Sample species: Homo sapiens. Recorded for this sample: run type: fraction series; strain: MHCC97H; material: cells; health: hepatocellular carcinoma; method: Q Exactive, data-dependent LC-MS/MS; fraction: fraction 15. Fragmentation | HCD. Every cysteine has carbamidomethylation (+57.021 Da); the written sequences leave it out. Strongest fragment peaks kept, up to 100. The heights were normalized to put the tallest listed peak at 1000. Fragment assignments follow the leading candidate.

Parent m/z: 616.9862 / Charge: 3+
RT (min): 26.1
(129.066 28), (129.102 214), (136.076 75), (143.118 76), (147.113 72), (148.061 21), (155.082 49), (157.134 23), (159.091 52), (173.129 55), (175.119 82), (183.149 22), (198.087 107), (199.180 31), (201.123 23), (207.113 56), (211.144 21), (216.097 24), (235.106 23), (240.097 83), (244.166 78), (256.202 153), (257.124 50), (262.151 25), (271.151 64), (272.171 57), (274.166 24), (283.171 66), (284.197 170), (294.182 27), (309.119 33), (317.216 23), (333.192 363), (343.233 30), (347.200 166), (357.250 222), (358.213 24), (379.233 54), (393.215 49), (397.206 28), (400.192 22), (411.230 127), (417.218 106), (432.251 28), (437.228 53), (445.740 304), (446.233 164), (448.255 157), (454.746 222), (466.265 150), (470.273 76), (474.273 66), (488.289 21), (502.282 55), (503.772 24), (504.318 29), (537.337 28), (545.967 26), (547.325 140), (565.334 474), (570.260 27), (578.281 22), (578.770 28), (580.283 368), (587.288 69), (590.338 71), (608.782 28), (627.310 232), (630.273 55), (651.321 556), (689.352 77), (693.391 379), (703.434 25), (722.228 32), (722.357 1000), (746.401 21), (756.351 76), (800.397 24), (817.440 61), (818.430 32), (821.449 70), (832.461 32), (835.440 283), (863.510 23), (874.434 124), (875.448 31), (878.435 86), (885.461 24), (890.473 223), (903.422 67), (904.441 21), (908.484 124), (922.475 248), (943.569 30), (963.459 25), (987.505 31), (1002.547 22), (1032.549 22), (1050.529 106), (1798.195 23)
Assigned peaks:
136.076,Y immonium
175.119,y1
400.192,y3-NH3
417.218,y3
580.283,y4
651.321,y5
722.357,y6
835.440,y7
922.475,y8
1050.529,y9
Peptide call: (ac)-M(ox)VPVSVQQSLAAYNQR [0.90]
Mods: acetylation on the N-terminus and oxidation on M1; Elemental formula: C79H129N23O26S; Monoisotopic mass: 1847.9200 Da; Cleavages seen: 8 of 15; Protein match: Programmed cell death 6-interacting protein (PDCD6IP, Q8WUM4); Location: 358-373; Species: Homo sapiens; Observed mass: 1847.937 Da; Order not shown by the fragments: M1-Q7, N14-Q15